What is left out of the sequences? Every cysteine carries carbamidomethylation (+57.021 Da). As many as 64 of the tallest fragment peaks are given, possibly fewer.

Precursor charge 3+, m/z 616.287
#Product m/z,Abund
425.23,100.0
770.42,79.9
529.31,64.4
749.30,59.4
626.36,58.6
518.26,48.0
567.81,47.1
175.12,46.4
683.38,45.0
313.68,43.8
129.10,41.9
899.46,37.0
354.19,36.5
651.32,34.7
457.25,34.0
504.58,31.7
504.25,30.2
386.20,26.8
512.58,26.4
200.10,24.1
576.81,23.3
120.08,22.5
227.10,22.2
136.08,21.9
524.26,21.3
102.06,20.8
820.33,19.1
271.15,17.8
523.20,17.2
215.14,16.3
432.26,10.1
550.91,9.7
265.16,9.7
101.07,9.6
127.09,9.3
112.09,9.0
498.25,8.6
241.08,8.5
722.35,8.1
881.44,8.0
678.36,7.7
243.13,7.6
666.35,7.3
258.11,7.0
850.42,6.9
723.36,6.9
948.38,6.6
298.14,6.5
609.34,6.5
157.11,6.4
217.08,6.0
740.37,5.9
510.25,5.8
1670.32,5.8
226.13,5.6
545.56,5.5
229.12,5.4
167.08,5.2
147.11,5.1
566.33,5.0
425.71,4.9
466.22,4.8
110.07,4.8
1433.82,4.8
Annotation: y_1 +R = 175.12 | y_4 +SGL = 432.26 | y_5 +P = 529.31 | y_5++ = 265.16 | y_6 +P = 626.36 | y_6++ = 313.68 | y_7 +G = 683.38 | y_8 +S = 770.42 | y_9 +E = 899.46 | b_2 +RN = 271.15 | b_4 +T[+79.9663]A = 523.20 | b_6 +PE = 749.30 | b_7 +A = 820.33 | b_8 +Q = 948.38 | y_1-H2O = 157.11 | y_6-NH3 = 609.34 | y_7-NH3 = 666.35 | y_9-H2O = 881.44 | b_3-H3PO4 = 354.19 | b_4-H3PO4 = 425.23 | b_6-H3PO4 = 651.32 | b_7-H3PO4 = 722.35 | b_8-H3PO4 = 850.42 | b_8-H3PO4++ = 425.71 | AQ internal = 200.10 | ES internal = 217.08 | PE internal = 227.10 | QE internal = 258.11 | APE internal = 298.14 | Imm-Q = 101.07 | Imm-E = 102.06 | Imm-R-NH3 = 112.09
Peptide: RNT[+79.9663]APEAQESGPPSGLR
Assignment confidence: confident, 99%
Explained intensity: 62%; Backbone bonds with an ion: 11 of 16; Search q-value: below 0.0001; Protein's organism: Homo sapiens

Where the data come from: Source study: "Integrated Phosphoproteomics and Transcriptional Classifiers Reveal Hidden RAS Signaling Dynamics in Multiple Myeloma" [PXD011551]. The biological material was derived from Homo sapiens. The sample: health: multiple myeloma; strain: AMO-1; extract: phosphopeptide enrichment (Fe3+-IMAC). Peptides were generated by digestion with trypsin. Acquired on Q Exactive Plus with HCD.